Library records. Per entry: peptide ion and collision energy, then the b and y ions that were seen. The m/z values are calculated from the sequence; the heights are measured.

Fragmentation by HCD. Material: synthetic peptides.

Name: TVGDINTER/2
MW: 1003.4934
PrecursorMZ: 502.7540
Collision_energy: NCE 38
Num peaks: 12
175.119 190 y(1)
201.123 160 b(2)
258.145 20 b(3)
304.162 30 y(2)
373.172 20 b(4)
405.209 40 y(3)
486.256 10 b(5)
519.252 110 y(4)
632.336 430 y(5)
747.363 80 y(6)
804.385 999 y(7)
903.453 50 y(8)

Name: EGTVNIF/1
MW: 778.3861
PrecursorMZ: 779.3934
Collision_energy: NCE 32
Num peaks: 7
166.086 90 y(1)
279.170 157 y(2)
288.119 999 b(3)
387.187 225 b(4)
393.213 112 y(3)
501.230 640 b(5)
614.314 370 b(6)

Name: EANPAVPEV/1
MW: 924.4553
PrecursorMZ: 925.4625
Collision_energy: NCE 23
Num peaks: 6
315.130 30 b(3)
344.182 100 y(3)
443.250 30 y(4)
483.220 170 b(5)
582.288 999 b(6)
611.340 60 y(6)

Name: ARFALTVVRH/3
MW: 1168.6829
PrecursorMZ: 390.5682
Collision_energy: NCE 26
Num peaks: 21
156.077 210 y(1)
206.127 80 y(3)²⁺
223.629 20 b(4)²⁺
228.146 20 b(2)
255.661 180 y(4)²⁺
280.171 20 b(5)²⁺
306.185 180 y(5)²⁺
312.178 130 y(2)
330.695 120 b(6)²⁺
362.727 20 y(6)²⁺
375.214 70 b(3)
411.246 999 y(3)
446.251 749 b(4)
507.814 200 b(9)²⁺
510.315 709 y(4)
559.335 729 b(5)
611.362 599 y(5)
660.383 390 b(6)
724.446 20 y(6)
759.451 70 b(7)
858.520 10 b(8)

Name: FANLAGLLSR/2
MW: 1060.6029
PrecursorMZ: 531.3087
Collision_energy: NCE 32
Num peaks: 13
175.119 50 y(1)
219.113 280 b(2)
262.151 50 y(2)
333.156 440 b(3)
375.235 90 y(3)
446.240 60 b(4)
488.319 60 y(4)
517.277 20 b(5)
545.341 749 y(5)
616.378 999 y(6)
729.462 270 y(7)
843.505 500 y(8)
914.542 140 y(9)